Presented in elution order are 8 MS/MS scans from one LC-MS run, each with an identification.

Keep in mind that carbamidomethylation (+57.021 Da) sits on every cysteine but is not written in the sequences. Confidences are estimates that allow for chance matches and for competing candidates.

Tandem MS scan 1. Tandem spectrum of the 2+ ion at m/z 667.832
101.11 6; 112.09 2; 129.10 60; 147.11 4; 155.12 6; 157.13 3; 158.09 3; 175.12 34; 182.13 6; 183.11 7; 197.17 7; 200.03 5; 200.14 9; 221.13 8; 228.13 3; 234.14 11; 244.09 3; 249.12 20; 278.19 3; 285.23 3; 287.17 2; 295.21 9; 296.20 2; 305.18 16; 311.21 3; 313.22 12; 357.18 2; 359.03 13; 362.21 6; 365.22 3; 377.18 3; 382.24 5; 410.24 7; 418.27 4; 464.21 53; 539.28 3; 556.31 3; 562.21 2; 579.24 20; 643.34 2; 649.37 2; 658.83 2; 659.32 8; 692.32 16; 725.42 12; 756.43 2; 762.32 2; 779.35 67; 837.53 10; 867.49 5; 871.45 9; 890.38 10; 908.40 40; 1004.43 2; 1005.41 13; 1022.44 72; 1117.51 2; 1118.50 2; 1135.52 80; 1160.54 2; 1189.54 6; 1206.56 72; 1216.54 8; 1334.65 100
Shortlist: {"KALNESLDSSDR": 0.99}
Formula: C53H91N17O23
Share of listed intensity explained: 76%
Cleavages seen: 10 of 11
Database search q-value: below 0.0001
Residues the ladder does not order: S10-D11
Marked peaks:
- y1, 175.12
- y3, 377.18
- y4, 464.21
- y5, 579.24
- y6, 692.32
- y7, 779.35
- y8, 908.40
- y9, 1022.44
- y10, 1135.52
- y11, 1206.56
- b2, 200.14
- b3, 313.22
- b5, 556.31
- b6, 643.34
- b7, 756.43
- b8, 871.45
- b11, 1160.54
- y1-NH3, 158.09
- y5-NH3, 562.21
- y7-NH3, 762.32
- y8-H2O, 890.38
- y9-H2O, 1004.43
- y9-NH3, 1005.41
- y10-H2O, 1117.51
- y10-NH3, 1118.50
- y11-NH3, 1189.54
- b2-H2O, 182.13
- b2-NH3, 183.11
- b3-H2O, 295.21
- b3-NH3, 296.20
- b4-NH3, 410.24
- b5-NH3, 539.28
- a1, 101.11
- a3, 285.23
- prec-H2O++, 658.83
- prec-NH3++, 659.32
- prec, 1334.65
- internal LN, 228.13
- internal NE, 244.09
- internal LNE, 357.18
- imm(R-NH3), 112.09

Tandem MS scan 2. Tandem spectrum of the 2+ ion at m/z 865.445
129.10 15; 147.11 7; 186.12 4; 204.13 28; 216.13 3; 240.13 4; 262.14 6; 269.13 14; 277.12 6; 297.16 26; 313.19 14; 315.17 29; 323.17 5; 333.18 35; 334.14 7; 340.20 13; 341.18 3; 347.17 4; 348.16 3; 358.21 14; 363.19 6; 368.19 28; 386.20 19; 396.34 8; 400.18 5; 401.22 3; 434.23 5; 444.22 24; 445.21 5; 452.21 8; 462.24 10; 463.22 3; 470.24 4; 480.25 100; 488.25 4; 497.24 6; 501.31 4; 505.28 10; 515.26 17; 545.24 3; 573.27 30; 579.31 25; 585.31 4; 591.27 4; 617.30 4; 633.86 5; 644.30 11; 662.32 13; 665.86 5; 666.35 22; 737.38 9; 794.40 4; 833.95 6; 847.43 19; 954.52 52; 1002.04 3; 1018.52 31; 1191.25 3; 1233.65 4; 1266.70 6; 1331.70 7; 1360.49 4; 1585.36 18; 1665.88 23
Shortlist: {"VADNPSKPGM(ox)LAVATDK": 0.90}
Formula: C73H124N20O26S
Share of listed intensity explained: 19%
Cleavages seen: 7 of 16
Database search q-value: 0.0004
Residues the ladder does not order: V1-N4, S6-K7, P8-V13
Marked peaks:
- y1, 147.11
- y2, 262.14
- y3, 363.19
- y4, 434.23
- y10, 1018.52
- y12, 1233.65
- y13++, 665.86
- b4, 400.18
- b5, 497.24
- y1-H2O, 129.10
- y10-CH4SO, 954.52
- y13-CH4SO, 1266.70
- y13-CH4SO++, 633.86

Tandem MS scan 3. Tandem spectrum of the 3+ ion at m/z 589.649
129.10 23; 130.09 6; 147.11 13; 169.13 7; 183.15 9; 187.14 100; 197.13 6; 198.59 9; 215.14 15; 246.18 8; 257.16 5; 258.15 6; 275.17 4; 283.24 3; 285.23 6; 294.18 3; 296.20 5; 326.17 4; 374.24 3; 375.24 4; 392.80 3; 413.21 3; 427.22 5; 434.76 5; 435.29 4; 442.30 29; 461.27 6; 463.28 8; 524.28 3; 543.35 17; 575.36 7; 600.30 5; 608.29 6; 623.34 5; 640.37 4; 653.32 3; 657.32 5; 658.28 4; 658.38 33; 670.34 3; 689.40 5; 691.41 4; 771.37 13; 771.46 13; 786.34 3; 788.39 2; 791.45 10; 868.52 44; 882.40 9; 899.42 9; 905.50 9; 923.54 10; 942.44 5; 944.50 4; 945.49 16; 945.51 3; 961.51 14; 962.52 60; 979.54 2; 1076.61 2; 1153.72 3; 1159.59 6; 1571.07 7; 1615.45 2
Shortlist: {"IKDNEGNQPIDTPVVK": 0.99}
Formula: C76H127N21O27
Share of listed intensity explained: 40%
Cleavages seen: 10 of 15
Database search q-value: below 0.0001
Protein: Pyrrolidone-carboxylate peptidase (pcp, A0A0B7GRI8)
Residues the ladder does not order: I1-E5, P13-V14
Marked peaks:
- y1, 147.11
- y2, 246.18
- y4, 442.30
- y5, 543.35
- y6, 658.38
- y7, 771.46
- y8, 868.52
- y8++, 434.76
- b5, 600.30
- b6, 657.32
- b7, 771.37
- b8, 899.42
- y1-H2O, 129.10
- y1-NH3, 130.09
- y6-H2O, 640.37
- y9-NH3, 979.54
- b8-NH3, 882.40
- internal PVV, 296.20
- internal PID, 326.17
- internal DTPV, 413.21
- internal PIDT, 427.22
- internal PIDTP, 524.28
- internal PIDTPV, 623.34

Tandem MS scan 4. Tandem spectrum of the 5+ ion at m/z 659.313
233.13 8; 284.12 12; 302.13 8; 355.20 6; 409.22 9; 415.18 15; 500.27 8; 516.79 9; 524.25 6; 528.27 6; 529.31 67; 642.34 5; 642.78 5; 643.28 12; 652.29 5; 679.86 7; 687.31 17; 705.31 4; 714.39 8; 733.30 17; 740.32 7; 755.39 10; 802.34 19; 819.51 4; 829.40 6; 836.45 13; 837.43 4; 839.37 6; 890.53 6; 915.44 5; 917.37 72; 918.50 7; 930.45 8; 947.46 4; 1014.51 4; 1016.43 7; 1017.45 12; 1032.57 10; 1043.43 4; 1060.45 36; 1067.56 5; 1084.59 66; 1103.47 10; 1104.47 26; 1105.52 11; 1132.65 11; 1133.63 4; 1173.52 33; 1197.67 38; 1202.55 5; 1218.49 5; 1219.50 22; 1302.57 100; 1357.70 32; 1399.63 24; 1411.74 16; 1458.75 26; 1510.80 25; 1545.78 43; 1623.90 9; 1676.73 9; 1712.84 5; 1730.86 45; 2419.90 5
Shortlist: {"NETHNHPTEIEPYGGASTCIGGGIRDPLSGR": 0.90}
Formula: C137H214N44O49S
Share of listed intensity explained: 54%
Cleavages seen: 14 of 30
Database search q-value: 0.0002
Residues the ladder does not order: N1-H6, P7-E9, G21-D26, P27-R31
Marked peaks:
- y5, 529.31
- y11, 1084.59
- y12, 1197.67
- y13, 1357.70
- y14, 1458.75
- y15, 1545.78
- y17++, 837.43
- y18, 1730.86
- y19++, 947.46
- b6, 733.30
- b9, 1060.45
- b10, 1173.52
- b11, 1302.57
- b12, 1399.63
- b15, 1676.73
- y11-NH3, 1067.56
- y18-H2O, 1712.84
- b11-H2O++, 642.78
- a6, 705.31
- internal PLSG, 355.20
Further peaks fit a co-eluting peptide: VDSVDDYDSFR, charge 2, m/z 659.28; its peaks: b3 302.13, y3 409.22, y4 524.25, y5 687.31, y6 802.34, y7 917.37, y8 1016.43, y9 1103.47, y10 1218.49

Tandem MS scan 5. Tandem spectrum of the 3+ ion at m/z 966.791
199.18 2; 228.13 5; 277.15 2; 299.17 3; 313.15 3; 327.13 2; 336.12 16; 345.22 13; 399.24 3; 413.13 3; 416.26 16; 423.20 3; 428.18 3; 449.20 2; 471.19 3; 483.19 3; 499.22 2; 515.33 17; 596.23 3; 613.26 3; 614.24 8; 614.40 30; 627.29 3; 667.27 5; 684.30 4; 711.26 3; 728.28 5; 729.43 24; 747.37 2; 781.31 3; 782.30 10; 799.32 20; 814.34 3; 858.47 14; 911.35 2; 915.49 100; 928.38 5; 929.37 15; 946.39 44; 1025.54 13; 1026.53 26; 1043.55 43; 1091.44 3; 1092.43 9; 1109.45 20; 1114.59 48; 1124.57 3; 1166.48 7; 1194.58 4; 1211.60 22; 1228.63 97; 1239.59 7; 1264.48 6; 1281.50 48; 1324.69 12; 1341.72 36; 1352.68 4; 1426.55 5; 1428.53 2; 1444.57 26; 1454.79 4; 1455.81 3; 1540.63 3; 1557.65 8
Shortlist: {"DPNTGENAFYGDYLINAQGEDVVAGIR": 0.99}
Formula: C126H188N34O45
Share of listed intensity explained: 94%
Cleavages seen: 21 of 26
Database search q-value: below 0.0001
Protein: Pyruvate, phosphate dikinase (ppdK, A0A0B7GVS2)
Residues the ladder does not order: D1-N3, G5-E6, G25-R27
Marked peaks:
- y3, 345.22
- y4, 416.26
- y5, 515.33
- y6, 614.40
- y7, 729.43
- y8, 858.47
- y9, 915.49
- y10, 1043.55
- y11, 1114.59
- y12, 1228.63
- y13, 1341.72
- y14, 1454.79
- b3, 327.13
- b4, 428.18
- b6, 614.24
- b7, 728.28
- b8, 799.32
- b9, 946.39
- b10, 1109.45
- b11, 1166.48
- b12, 1281.50
- b13, 1444.57
- b14, 1557.65
- y4-NH3, 399.24
- y10-H2O, 1025.54
- y10-NH3, 1026.53
- y12-NH3, 1211.60
- y13-NH3, 1324.69
- b6-H2O, 596.23
- b7-NH3, 711.26
- b8-H2O, 781.31
- b8-NH3, 782.30
- b9-H2O, 928.38
- b9-NH3, 929.37
- b10-H2O, 1091.44
- b10-NH3, 1092.43
- b12-NH3, 1264.48
- b13-H2O, 1426.55
- b14-NH3, 1540.63
- internal IN, 228.13
- internal YL, 277.15
- internal INA, 299.17
- internal PNT, 313.15
- internal YGD, 336.12
- internal GDYL, 449.20
- internal FYGD, 483.19
- internal PNTGE, 499.22
- internal PNTGEN, 613.26

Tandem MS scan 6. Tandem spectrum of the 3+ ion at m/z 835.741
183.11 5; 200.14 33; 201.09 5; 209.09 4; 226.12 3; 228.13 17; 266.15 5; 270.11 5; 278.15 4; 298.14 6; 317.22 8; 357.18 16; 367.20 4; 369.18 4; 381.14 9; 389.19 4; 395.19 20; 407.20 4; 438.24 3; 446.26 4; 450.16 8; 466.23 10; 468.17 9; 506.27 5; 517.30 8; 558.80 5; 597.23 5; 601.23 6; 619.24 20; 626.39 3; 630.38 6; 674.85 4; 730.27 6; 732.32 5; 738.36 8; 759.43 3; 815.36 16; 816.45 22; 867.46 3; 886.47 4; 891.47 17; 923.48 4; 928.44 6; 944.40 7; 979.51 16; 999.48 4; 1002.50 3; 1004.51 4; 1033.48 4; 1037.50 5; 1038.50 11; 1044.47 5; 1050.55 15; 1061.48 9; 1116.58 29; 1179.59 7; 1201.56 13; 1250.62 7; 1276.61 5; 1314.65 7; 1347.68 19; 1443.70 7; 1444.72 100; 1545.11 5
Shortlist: {"EPGDSFDITVPPAEAYGEIAEGLK": 0.99}
Formula: C112H169N25O40
Share of listed intensity explained: 53%
Cleavages seen: 12 of 23
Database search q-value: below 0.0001
Protein: Peptidyl-prolyl cis-trans isomerase (slyD, A0A0B7GZK9)
Residues the ladder does not order: E1-V10, G22-K24
Marked peaks:
- y3, 317.22
- y4, 446.26
- y5, 517.30
- y6, 630.38
- y7, 759.43
- y8, 816.45
- y9, 979.51
- y10, 1050.55
- y11, 1179.59
- y12, 1250.62
- y13, 1347.68
- y14, 1444.72
- b10, 1061.48
- b2-H2O, 209.09
- b4-H2O, 381.14
- b5-H2O, 468.17
- b7-H2O, 730.27
- b9-H2O, 944.40
- internal AE, 201.09
- internal PPA, 266.15
- internal PGD, 270.11
- internal PAE, 298.14
- internal PAEA, 369.18
- internal PPAE, 395.19
- internal PPAEA, 466.23
- internal PGDSFD, 619.24

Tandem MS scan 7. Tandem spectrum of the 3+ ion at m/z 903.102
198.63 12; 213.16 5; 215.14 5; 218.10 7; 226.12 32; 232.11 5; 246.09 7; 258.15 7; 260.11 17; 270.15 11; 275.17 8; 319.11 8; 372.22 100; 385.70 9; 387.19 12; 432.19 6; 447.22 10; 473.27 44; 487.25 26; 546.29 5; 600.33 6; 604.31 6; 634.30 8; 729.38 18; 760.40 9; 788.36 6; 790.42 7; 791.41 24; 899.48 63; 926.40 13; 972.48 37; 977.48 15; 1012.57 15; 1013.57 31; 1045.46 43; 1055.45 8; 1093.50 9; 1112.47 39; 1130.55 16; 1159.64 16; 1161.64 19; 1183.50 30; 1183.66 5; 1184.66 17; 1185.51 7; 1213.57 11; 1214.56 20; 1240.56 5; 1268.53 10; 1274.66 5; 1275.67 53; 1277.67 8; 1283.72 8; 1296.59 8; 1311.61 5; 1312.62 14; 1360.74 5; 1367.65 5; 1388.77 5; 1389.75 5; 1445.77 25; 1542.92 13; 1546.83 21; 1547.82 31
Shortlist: {"YPDMPALEQPAVVLAGEYEGEAAMR": 0.90}
Formula: C119H183N29O39S2
Share of listed intensity explained: 17%
Cleavages seen: 10 of 24
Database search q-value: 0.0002
Protein: Uncharacterized protein (TPHV1_80002, A0A0B7GX40)
Residues the ladder does not order: Y1-L7, E8-Q9, P10-A11, Y18-E19, G20-R25
Marked peaks:
- y6, 634.30
- y8, 926.40
- y9, 1055.45
- y10, 1112.47
- y11, 1183.50
- y12, 1296.59
- b7, 788.36
- b9, 1045.46
- b11, 1213.57
- b12, 1312.62
Further peaks fit a co-eluting peptide: VCTGLDFLGLEIDPQK, charge 2, m/z 902.96; its peaks: b2 260.11, y2 275.17, y3 372.22, y4 487.25, y5 600.33, y6 729.38, y8 899.48, y9 1012.57, y10 1159.64, y11 1274.66

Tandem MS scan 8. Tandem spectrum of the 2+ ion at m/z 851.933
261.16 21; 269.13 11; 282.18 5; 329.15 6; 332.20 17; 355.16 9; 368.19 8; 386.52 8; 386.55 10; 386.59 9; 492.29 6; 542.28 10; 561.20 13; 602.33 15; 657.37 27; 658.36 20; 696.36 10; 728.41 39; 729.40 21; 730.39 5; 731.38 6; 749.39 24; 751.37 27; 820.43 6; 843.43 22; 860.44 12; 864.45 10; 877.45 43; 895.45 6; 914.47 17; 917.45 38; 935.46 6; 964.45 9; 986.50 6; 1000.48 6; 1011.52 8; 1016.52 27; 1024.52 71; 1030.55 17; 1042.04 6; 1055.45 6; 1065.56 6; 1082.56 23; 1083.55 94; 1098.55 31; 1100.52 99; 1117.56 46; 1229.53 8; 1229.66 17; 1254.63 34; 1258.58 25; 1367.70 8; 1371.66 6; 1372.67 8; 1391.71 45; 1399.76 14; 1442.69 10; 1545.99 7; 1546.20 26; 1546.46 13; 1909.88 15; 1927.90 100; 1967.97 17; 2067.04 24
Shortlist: {"FLALCSFIGMTSDLK": 0.90}
Formula: C77H123N17O22S2
Share of listed intensity explained: 14%
Cleavages seen: 7 of 14
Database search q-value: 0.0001
Protein: Ion-translocating oxidoreductase complex subunit A (rsxA, A0A0B7GW40)
Residues the ladder does not order: F1-L2, G9-K15
Marked peaks:
- y7, 751.37
- y8, 864.45
- y9, 1011.52
- y10, 1098.55
- y11, 1258.58
- y12, 1371.66
- y13, 1442.69
- b2, 261.16
- b3, 332.20
- prec-NH3++, 843.43
- y12 13C, 1372.67

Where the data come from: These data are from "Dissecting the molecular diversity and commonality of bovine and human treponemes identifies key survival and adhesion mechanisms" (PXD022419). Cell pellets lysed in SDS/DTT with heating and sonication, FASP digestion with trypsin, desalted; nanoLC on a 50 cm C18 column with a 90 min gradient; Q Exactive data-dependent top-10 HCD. The sample: organism: Treponema phagedenis; material: cell pellet. Peptides were generated by digestion with trypsin. Which instrument? Q Exactive.